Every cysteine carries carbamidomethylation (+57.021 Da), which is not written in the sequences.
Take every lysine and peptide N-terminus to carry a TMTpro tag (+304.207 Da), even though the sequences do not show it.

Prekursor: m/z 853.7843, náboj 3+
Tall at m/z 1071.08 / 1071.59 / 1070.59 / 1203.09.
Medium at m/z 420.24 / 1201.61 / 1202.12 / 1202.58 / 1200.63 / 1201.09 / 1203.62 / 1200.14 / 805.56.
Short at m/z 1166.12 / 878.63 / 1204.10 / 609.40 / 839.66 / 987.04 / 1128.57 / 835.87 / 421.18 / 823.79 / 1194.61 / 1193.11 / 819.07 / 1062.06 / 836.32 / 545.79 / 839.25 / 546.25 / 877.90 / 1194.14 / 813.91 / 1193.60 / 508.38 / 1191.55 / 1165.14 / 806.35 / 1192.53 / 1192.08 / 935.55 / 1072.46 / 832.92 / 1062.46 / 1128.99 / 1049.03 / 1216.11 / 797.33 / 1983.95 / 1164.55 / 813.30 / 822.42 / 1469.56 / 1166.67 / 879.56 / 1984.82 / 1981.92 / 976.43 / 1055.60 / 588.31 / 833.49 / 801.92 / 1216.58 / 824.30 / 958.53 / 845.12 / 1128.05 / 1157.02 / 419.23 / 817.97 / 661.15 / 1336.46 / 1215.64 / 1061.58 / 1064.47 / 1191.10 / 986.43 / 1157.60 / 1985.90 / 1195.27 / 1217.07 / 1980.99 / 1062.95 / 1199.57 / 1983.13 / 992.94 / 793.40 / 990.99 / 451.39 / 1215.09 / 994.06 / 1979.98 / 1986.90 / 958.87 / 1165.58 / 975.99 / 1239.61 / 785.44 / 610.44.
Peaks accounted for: 508.38 y2+ +GK, 609.40 y3+ +T, 805.56 y5+ +PV, 545.79 y7++ +RE, 1070.59 y17++, 420.24 b1+ +D, 877.90 b13++, 1201.61 y8-H2O+, 421.18 b1+ isotope, 610.44 y3+ isotope
Match: DPAGGTYCLTEREPVTGK (almost certain)
PTMs: only the fixed ones
Calculated monoisotopic mass: 2558.3296 Da
Intensity explained: 20%
Cleavages seen: 5 of 17
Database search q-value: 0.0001
Residues the ladder does not order: P2-E11, R12-E13, P14-V15, G17-K18

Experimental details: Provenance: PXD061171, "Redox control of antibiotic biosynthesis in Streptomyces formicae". Organism(s): Streptomyces formicae. Recorded for this sample: material: whole-cell biomass; medium: SFM agar; time: 5 days growth. The peptides come from proteins digested with trypsin. The peptide ions were fragmented by CID; the mass spectrometer was Orbitrap Eclipse. Low-resolution MS/MS; allow 0.5 m/z on fragment masses.